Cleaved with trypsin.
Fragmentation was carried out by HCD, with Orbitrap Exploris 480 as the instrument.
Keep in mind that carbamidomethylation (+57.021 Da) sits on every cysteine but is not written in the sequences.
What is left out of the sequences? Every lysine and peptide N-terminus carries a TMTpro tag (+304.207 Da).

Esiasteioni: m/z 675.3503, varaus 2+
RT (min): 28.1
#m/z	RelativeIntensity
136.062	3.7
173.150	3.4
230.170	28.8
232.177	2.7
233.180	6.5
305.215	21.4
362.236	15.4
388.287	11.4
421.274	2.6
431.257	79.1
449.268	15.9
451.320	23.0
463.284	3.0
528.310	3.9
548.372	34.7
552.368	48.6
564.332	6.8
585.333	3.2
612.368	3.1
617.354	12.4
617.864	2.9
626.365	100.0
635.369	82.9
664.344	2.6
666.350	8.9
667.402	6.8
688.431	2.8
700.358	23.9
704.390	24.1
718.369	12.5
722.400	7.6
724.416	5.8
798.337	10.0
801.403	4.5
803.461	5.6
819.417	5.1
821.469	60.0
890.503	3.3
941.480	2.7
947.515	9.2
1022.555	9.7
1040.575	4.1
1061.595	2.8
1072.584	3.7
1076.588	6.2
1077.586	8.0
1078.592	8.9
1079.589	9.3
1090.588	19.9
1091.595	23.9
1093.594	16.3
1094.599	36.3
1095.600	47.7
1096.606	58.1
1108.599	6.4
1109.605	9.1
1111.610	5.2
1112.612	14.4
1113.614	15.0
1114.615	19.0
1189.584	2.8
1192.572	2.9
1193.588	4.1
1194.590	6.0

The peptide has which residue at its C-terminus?
The residue is lysine (K).

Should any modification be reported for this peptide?
Yes - phosphorylation on S2.

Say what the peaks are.
451.320 y1, 552.368 y2, 724.416 y4, 821.469 y5, 362.236 b1, 798.337 b5, 803.461 y5-H2O, 431.257 b2-H3PO4, 528.310 b3-H3PO4, 585.333 b4-H3PO4, 700.358 b5-H3PO4, 801.403 b6-H3PO4, 626.365 prec-H3PO4^2, 666.350 prec-H2O^2, 305.215 intact tag

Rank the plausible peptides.
1. GS[+79.9663]PGDTK | confident, 99%

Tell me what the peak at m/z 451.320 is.
It is y1 at m/z 451.320: the last residue (K), charge 1+.

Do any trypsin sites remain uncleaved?
Zero missed sites.